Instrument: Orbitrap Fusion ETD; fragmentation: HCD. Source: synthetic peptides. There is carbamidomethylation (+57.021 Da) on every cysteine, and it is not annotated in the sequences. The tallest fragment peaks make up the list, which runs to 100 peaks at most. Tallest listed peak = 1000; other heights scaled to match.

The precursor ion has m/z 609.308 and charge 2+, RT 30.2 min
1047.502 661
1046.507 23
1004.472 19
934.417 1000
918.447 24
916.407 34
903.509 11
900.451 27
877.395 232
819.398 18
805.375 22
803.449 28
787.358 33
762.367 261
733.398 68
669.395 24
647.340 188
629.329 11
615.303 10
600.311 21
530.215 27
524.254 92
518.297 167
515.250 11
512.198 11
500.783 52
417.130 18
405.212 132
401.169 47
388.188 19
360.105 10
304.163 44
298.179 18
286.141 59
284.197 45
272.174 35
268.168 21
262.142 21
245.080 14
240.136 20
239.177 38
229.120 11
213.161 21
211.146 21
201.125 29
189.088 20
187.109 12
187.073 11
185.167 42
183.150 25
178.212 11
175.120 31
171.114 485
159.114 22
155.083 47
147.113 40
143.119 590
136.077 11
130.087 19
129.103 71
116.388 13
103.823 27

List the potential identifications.
- AVLGDDEITRE, probability 99%

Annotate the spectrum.
304.163 is y2, 405.212 is y3, 518.297 is y4, 647.340 is y5, 762.367 is y6, 877.395 is y7, 934.417 is y8, 1047.502 is y9, 524.254 is y9++, 171.114 is b2, 284.197 is b3, 388.188 is y3-NH3, 629.329 is y5-H2O, 916.407 is y8-H2O, 515.250 is y9-H2O++, 143.119 is a2, 185.167 is int VL-CO, 213.161 is int VL, 245.080 is int DE, 286.141 is int LGD, 360.105 is int DDE, 401.169 is int LGDD, 417.130 is int GDDE

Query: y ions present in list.
y2, y3, y4, y5, y6, y7, y8 and y9.